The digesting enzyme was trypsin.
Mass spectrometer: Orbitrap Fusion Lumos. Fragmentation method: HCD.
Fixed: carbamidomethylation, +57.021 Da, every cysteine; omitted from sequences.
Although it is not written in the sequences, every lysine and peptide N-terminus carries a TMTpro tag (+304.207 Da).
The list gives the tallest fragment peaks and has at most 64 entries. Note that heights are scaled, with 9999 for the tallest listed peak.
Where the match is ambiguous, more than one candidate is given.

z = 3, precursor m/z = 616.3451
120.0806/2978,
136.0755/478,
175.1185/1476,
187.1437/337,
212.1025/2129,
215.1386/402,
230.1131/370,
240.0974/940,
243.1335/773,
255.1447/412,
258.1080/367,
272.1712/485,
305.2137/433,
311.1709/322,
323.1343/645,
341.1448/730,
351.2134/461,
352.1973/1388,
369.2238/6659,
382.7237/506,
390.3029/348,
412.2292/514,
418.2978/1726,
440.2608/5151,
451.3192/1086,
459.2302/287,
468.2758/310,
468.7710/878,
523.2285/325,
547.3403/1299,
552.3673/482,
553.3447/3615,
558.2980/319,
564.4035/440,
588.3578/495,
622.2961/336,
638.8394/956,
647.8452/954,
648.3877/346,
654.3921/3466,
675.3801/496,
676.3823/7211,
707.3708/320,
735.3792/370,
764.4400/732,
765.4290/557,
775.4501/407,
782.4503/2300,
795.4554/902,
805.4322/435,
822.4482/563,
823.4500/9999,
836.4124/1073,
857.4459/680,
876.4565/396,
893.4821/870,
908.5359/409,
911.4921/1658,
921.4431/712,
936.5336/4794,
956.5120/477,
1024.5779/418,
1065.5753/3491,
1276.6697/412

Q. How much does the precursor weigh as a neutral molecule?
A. With 1.00728 as the proton mass, (m/z − 1.00728) × 3 = 1846.013 Da.

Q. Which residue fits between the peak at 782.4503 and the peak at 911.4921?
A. The match is glutamate (E): gap 129.0418, residue mass 129.0426.

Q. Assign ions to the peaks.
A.
120.0806 → F immonium
175.1185 → y1
187.1437 → int(TL-CO)
212.1025 → int(QT-H2O)
215.1386 → int(TL)
230.1131 → int(QT)
240.0974 → int(EQ-H2O)
243.1335 → int(LE)
255.1447 → y2-NH3
258.1080 → int(EQ)
272.1712 → y2
305.2137 → whole tag
351.2134 → y3-H2O
352.1973 → y3-NH3
369.2238 → y3
382.7237 → y7-H2O(2+)
390.3029 → a1
418.2978 → b1
440.2608 → y4
547.3403 → b2
553.3447 → y5
648.3877 → a3
654.3921 → y6
676.3823 → b3
764.4400 → y7-H2O
765.4290 → y7-NH3
782.4503 → y7
795.4554 → a4
805.4322 → b4-H2O
823.4500 → b4
893.4821 → y8-H2O
908.5359 → a5
911.4921 → y8
936.5336 → b5
1024.5779 → y9
1065.5753 → b6
1276.6697 → b8-H2O

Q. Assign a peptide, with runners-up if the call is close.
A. IEEFLEQTLAPPR
Match probability: 0.99
Alternative assignments: -

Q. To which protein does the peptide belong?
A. Chloride intracellular channel protein 2 (CLIC2, O15247), residues 86 to 98.

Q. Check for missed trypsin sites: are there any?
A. No, none.

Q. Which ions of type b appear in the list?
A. b1, b2, b3, b4, b5 and b6.

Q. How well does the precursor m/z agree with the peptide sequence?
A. The m/z calculates to 616.3460, so the error is -1.4 ppm.